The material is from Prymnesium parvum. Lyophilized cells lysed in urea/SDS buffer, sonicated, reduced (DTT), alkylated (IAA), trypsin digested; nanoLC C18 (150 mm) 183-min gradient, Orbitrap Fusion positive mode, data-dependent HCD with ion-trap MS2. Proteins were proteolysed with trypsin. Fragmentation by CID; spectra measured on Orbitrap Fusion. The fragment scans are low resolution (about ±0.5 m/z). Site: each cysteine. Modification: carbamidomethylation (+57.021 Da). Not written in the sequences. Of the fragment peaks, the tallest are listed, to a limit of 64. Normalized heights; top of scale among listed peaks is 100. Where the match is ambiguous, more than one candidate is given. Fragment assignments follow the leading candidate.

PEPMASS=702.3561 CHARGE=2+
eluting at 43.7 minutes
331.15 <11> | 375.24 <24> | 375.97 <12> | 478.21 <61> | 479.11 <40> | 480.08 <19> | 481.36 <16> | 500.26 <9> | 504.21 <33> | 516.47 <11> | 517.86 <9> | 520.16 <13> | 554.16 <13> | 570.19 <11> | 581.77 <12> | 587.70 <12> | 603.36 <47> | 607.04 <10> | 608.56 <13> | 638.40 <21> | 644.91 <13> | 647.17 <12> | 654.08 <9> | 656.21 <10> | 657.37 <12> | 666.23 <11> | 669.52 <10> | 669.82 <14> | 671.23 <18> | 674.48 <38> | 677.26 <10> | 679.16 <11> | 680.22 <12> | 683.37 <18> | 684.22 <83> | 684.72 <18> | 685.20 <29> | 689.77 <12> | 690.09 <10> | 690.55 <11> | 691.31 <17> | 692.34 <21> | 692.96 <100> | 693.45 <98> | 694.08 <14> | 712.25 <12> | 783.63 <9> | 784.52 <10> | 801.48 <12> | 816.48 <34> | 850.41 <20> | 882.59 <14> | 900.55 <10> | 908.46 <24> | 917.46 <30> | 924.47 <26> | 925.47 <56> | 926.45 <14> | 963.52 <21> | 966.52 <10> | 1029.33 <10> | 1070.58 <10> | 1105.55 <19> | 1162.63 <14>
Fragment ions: [(375.24, "y(3) +AER"), (504.21, "y(4) +E"), (603.36, "y(5) +V"), (816.48, "y(7) +NV"), (917.46, "y(8) +T"), (801.48, "b(8)"), (900.55, "b(9) +V"), (882.59, "b(9)-H2O"), (331.15, "a(4)"), (692.96, "p-H2O 2+")]
Best candidate: LGTSQTNVVEAER
Confidence: 0.90
PTMs: none
Chemical formula: C57H98N18O23
Theoretical neutral mass: 1402.7052 Da
From protein: Centrosomal protein of 162 kDa (AB1Y20_022254, A0AB34JGE1)
Taxon: Prymnesium parvum
Stretches of unproven order: L1-Q5, N7-V8, A11-R13